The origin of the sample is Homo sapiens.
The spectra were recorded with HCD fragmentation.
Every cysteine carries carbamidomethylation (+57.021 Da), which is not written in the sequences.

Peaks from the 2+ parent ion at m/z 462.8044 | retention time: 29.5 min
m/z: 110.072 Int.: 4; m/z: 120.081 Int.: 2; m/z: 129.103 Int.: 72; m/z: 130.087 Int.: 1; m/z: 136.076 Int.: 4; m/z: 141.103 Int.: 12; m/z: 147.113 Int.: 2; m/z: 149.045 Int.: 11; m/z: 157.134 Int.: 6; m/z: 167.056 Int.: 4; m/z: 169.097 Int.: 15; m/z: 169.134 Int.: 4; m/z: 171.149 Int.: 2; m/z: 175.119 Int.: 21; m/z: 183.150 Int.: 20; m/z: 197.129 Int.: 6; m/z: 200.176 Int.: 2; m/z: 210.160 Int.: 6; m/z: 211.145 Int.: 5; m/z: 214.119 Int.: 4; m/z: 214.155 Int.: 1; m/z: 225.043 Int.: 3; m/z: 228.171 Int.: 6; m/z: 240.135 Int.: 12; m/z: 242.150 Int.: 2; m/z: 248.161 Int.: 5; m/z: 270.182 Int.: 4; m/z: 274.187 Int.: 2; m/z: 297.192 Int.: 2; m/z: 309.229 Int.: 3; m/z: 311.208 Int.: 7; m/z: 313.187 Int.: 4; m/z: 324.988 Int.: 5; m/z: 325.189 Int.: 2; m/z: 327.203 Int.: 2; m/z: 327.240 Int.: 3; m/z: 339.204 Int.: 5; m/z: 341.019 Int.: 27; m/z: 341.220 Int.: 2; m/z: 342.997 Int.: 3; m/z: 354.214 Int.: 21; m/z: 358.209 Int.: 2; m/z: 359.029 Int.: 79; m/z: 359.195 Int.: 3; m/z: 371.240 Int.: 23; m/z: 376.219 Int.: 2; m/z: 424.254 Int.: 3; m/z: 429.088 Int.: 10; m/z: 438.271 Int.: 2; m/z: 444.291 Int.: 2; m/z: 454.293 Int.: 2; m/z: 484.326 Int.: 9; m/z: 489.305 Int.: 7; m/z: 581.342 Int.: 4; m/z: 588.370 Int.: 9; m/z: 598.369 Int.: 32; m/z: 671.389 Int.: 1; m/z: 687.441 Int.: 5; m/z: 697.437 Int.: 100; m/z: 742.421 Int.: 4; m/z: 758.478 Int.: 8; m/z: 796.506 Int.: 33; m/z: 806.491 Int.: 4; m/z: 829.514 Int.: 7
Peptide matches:
  KVVNIPVR (confidence 0.99)
Monoisotopic mass: 923.5916 Da
Precursor error: +2.8 ppm
Protein: Fc receptor-like protein 2 (FCRL2, Q96LA5)
Species: Homo sapiens
Neutral mass: 923.594 Da
Stretches of unproven order: none
Fragment assignments:
m/z: 110.072 Int.: 4 = none; m/z: 120.081 Int.: 2 = none; m/z: 129.103 Int.: 72 = none; m/z: 130.087 Int.: 1 = none; m/z: 136.076 Int.: 4 = none; m/z: 141.103 Int.: 12 = none; m/z: 147.113 Int.: 2 = none; m/z: 149.045 Int.: 11 = none; m/z: 157.134 Int.: 6 = none; m/z: 167.056 Int.: 4 = none; m/z: 169.097 Int.: 15 = none; m/z: 169.134 Int.: 4 = int. PV-CO; m/z: 171.149 Int.: 2 = none; m/z: 175.119 Int.: 21 = y1; m/z: 183.150 Int.: 20 = none; m/z: 197.129 Int.: 6 = int. PV; m/z: 200.176 Int.: 2 = a2; m/z: 210.160 Int.: 6 = b2-H2O; m/z: 211.145 Int.: 5 = b2-NH3; m/z: 214.119 Int.: 4 = int. VN; m/z: 214.155 Int.: 1 = none; m/z: 225.043 Int.: 3 = none; m/z: 228.171 Int.: 6 = b2; m/z: 240.135 Int.: 12 = none; m/z: 242.150 Int.: 2 = none; m/z: 248.161 Int.: 5 = none; m/z: 270.182 Int.: 4 = none; m/z: 274.187 Int.: 2 = y2; m/z: 297.192 Int.: 2 = none; m/z: 309.229 Int.: 3 = b3-H2O; m/z: 311.208 Int.: 7 = none; m/z: 313.187 Int.: 4 = int. VVN; m/z: 324.988 Int.: 5 = none; m/z: 325.189 Int.: 2 = int. NIP; m/z: 327.203 Int.: 2 = int. VNI; m/z: 327.240 Int.: 3 = b3; m/z: 339.204 Int.: 5 = none; m/z: 341.019 Int.: 27 = none; m/z: 341.220 Int.: 2 = none; m/z: 342.997 Int.: 3 = none; m/z: 354.214 Int.: 21 = y3-NH3; m/z: 358.209 Int.: 2 = none; m/z: 359.029 Int.: 79 = none; m/z: 359.195 Int.: 3 = none; m/z: 371.240 Int.: 23 = y3; m/z: 376.219 Int.: 2 = none; m/z: 424.254 Int.: 3 = b4-NH3; m/z: 429.088 Int.: 10 = none; m/z: 438.271 Int.: 2 = none; m/z: 444.291 Int.: 2 = none; m/z: 454.293 Int.: 2 = p-NH3²⁺; m/z: 484.326 Int.: 9 = y4; m/z: 489.305 Int.: 7 = none; m/z: 581.342 Int.: 4 = y5-NH3; m/z: 588.370 Int.: 9 = none; m/z: 598.369 Int.: 32 = y5; m/z: 671.389 Int.: 1 = none; m/z: 687.441 Int.: 5 = none; m/z: 697.437 Int.: 100 = y6; m/z: 742.421 Int.: 4 = none; m/z: 758.478 Int.: 8 = none; m/z: 796.506 Int.: 33 = y7; m/z: 806.491 Int.: 4 = none; m/z: 829.514 Int.: 7 = none